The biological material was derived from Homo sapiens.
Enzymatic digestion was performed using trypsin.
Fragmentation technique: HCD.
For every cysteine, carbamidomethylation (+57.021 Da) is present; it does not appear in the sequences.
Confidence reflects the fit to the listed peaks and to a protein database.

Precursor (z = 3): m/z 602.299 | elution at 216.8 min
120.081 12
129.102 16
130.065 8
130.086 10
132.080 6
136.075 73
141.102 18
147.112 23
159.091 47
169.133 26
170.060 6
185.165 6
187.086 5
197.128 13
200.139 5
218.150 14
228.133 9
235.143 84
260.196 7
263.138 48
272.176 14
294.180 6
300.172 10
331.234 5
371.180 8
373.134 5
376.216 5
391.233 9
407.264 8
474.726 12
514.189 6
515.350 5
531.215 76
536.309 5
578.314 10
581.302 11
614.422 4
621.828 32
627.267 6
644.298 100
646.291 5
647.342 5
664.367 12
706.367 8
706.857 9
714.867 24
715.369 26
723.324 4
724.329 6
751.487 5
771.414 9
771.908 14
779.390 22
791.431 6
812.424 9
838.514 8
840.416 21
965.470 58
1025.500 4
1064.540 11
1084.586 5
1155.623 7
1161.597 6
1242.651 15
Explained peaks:
imm F: 120.081
y1-H2O: 129.102
y1-NH3: 130.086
y1: 147.112
imm W: 159.091
internal PV-CO: 169.133
internal PV: 197.128
y2: 260.196
b6²⁺: 371.180
internal DQE: 373.134
y3: 407.264
y7-NH3²⁺: 474.726
b4-NH3: 514.189
b4: 531.215
y4: 536.309
y9²⁺: 581.302
b5-NH3: 627.267
b5: 644.298
y5-NH3: 647.342
y5: 664.367
b6-NH3: 724.329
y6: 779.390
a7: 812.424
b7: 840.416
y7: 965.470
y8: 1064.540
y9: 1161.597
Assignment: (+43.01)-RTDDIPVWDQEFLK (confident)
Chemical formula: C81H121N21O26; Matched intensity: 51%; Bond coverage: 10 of 13; Protein: S-phase kinase-associated protein 1 (SKP1, P63208); Position in protein: 81-94; Protein's organism: Homo sapiens; Neutral mass: 1803.875 Da; Residues whose order the peaks leave open: R1-D4